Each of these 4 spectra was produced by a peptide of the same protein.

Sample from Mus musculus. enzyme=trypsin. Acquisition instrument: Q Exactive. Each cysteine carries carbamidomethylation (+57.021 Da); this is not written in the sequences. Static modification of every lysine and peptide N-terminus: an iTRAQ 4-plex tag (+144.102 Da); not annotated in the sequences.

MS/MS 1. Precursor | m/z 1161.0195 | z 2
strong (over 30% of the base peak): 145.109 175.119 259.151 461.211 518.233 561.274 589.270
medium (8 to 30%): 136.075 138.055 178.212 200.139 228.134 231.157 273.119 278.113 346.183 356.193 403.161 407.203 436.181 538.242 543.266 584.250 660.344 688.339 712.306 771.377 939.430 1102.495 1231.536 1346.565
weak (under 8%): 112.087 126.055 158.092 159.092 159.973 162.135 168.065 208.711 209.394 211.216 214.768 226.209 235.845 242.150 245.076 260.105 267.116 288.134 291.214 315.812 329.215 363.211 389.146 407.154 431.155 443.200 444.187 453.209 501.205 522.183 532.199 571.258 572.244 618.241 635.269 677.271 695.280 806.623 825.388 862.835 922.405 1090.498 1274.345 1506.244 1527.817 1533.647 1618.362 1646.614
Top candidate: NSDGAVTWDEYNIQMYDR, very high, 99%
Annotation:
112.087,imm(R-17)
136.075,imm(Y)
145.109,cleaved tag
158.092,y1-17
159.092,imm(W)
175.119,y1
200.139,internal NI-28
228.134,internal NI
231.157,a1
242.150,internal IQ
245.076,internal DE
259.151,b1
260.105,internal QM
273.119,y2-17
278.113,internal YN
288.134,internal TW
346.183,b2
356.193,internal NIQ
389.146,internal EYN-18
403.161,internal TWD
407.154,internal EYN
431.155,internal WDE
436.181,y3-17
443.200,b3-18
444.187,b3-17
453.209,y3
461.211,b3
501.205,b4-17
518.233,b4
522.183,internal DEYN
532.199,internal TWDE
561.274,a5
571.258,b5-18
572.244,b5-17
584.250,y4
589.270,b5
660.344,a6
688.339,b6
695.280,y5-17
712.306,y5
771.377,b7-18
825.388,y6
922.405,y7-17
939.430,y7
1090.498,b9
1102.495,y8
1231.536,y9
1346.565,y10

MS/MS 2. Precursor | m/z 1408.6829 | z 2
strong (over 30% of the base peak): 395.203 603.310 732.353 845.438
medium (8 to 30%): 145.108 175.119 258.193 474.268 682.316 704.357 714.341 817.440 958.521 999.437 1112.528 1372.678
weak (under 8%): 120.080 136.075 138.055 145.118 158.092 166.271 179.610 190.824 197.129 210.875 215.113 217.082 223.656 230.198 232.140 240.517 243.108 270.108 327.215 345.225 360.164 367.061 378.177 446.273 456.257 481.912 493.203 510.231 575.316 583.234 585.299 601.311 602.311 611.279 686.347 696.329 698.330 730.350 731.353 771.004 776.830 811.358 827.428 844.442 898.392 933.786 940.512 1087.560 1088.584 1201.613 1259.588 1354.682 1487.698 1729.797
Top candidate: LSEEEILENQDLFLTSEATDYGR, very high, 99%
Annotation:
120.080,imm(F)
136.075,imm(Y)
145.108,cleaved tag
158.092,y1-17
175.119,y1
215.113,y2-17
217.082,internal SE
230.198,a1
232.140,y2
243.108,internal NQ
258.193,b1
327.215,b2-18
345.225,b2
378.177,y3-17
395.203,y3
446.273,a3
456.257,b3-18
474.268,b3
493.203,y4-17
510.231,y4
575.316,a4
585.299,b4-18
603.310,b4
611.279,y5
682.316,y6
704.357,a5
714.341,b5-18
732.353,b5
811.358,y7
817.440,a6
827.428,b6-18
845.438,b6
898.392,y8
940.512,b7-18
958.521,b7
999.437,y9
1087.560,b8
1112.528,y10
1201.613,b9
1259.588,y11
1372.678,y12
1487.698,y13
1729.797,y15

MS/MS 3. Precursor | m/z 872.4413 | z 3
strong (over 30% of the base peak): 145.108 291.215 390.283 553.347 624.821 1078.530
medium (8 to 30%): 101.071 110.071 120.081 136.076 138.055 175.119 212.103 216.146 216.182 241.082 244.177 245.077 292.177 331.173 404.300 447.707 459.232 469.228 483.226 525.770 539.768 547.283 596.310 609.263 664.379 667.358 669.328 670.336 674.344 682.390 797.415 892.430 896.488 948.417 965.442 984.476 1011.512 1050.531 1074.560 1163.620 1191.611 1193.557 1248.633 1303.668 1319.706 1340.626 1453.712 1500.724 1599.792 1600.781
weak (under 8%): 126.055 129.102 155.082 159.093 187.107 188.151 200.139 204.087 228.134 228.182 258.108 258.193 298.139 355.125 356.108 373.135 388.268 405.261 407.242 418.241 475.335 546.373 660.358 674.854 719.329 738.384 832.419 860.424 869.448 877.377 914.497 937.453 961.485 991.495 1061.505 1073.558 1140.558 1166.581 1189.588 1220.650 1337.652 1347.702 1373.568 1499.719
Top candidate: ADYDREALLGVQEDVDEYVK, very high, 99%
Annotation:
101.071,imm(Q)
136.076,imm(Y)
145.108,cleaved tag
188.151,a1
200.139,internal VQ-28
216.146,b1
228.134,internal VQ
245.077,internal ED
258.108,internal QE
291.215,y1
331.173,b2
355.125,internal QED-18
373.135,internal QED
390.283,y2
447.707,b6(2+)
483.226,b7(2+)
539.768,b8(2+)
553.347,y3
596.310,b9(2+)
609.263,b4
624.821,b10(2+)
664.379,y4-18
682.390,y4
738.384,b12(2+)
797.415,y5
860.424,b14(2+)
877.377,b6-17
896.488,y6
937.453,a7
948.417,b7-17
965.442,b7
1011.512,y7
1050.531,a8
1061.505,b8-17
1078.530,b8
1140.558,y8
1163.620,a9
1191.611,b9
1248.633,b10
1319.706,a11
1347.702,b11

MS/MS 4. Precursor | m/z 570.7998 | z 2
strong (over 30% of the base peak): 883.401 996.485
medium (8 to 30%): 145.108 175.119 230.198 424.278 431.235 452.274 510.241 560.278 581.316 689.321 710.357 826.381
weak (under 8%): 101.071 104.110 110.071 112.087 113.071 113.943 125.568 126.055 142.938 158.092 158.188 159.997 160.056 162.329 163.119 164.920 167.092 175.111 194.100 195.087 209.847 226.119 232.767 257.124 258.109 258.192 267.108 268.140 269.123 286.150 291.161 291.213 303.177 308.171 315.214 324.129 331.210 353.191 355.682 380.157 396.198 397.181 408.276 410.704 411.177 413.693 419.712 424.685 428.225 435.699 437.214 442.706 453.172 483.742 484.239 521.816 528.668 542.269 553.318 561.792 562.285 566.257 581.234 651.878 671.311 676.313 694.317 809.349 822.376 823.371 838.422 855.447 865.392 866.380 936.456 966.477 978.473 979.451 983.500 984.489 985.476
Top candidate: LGHEEQQR, very high, 99%
Annotation:
101.071,imm(Q)
110.071,imm(H)
112.087,imm(R-17)
145.108,cleaved tag
158.092,y1-17
167.092,internal GH-28
175.119,y1
195.087,internal GH
230.198,a1
257.124,internal QQ
258.109,internal EQ
258.192,b1
267.108,internal HE
286.150,y2-17
291.161,b4(2+)
303.177,y2
315.214,b2
324.129,internal GHE
355.682,b5(2+)
410.704,b6-18(2+)
413.693,y6(2+)
419.712,b6(2+)
424.278,a3
431.235,y3
452.274,b3
453.172,internal GHEE
483.742,b7(2+)
542.269,y4-18
553.318,a4
560.278,y4
561.792,prec-18(2+)
562.285,prec-17(2+)
581.316,b4
671.311,y5-18
689.321,y5
710.357,b5
809.349,y6-17
826.381,y6
838.422,b6
865.392,y7-18
866.380,y7-17
883.401,y7
966.477,b7

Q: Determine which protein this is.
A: Reticulocalbin-2 (Rcn2, Q8BP92).

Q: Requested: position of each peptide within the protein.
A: ADYDREALLGVQEDVDEYVK (40-59), LGHEEQQR (60-67), NSDGAVTWDEYNIQMYDR (115-132), LSEEEILENQDLFLTSEATDYGR (286-308).

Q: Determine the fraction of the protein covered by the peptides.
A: Coverage 22% (69/320 residues).